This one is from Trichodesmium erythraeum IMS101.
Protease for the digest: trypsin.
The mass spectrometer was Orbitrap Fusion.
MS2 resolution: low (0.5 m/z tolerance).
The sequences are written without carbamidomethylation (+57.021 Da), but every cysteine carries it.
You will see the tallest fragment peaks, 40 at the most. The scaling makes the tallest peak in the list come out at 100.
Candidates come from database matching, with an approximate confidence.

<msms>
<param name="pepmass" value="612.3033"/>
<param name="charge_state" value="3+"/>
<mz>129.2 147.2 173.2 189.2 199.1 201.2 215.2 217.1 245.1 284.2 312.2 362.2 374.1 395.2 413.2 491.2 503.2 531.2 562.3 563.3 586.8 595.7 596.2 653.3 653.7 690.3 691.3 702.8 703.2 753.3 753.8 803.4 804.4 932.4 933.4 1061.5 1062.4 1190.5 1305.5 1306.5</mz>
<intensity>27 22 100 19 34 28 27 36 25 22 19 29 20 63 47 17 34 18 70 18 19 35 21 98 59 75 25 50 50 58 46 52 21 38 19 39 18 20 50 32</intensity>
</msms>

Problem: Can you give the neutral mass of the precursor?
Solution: It is 1833.888 Da, since (m/z − 1.00728) × 3 gives that value.

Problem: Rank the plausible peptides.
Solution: ESITVDEEEIKAESQK
Est. probability: 0.99
Competing matches: -

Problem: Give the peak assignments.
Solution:
- 129.2: y1-H2O+ or y2-H2O++
- 147.2: y1+
- 189.2: a2+
- 217.1: b2+
- 312.2: b3-H2O+
- 362.2: y3+
- 413.2: b4-H2O+
- 491.2: y4+
- 531.2: y9++
- 562.3: y5+
- 563.3: y5+ iso1
- 586.8: y10-H2O++
- 595.7: y10++
- 653.3: y11++
- 690.3: y6+
- 691.3: y6+ iso1
- 703.2: y12++
- 753.3: y13++
- 803.4: y7+
- 804.4: y7+ iso1
- 932.4: y8+
- 933.4: y8+ iso1
- 1061.5: y9+
- 1062.4: y9+ iso1
- 1190.5: y10+
- 1305.5: y11+
- 1306.5: y11+ iso1

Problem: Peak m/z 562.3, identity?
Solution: The peak at m/z 562.3 is the ion y5+, which here means the last 5 residues (AESQK), charge 1+.

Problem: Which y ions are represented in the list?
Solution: y1, y3, y4, y5, y6, y7, y8, y9, y10, y11, y12 and y13.

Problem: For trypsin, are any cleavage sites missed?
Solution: Yes; the enzyme missed 1, after K11.

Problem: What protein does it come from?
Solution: Trigger factor (tig, Q118P4), residues 380 to 395.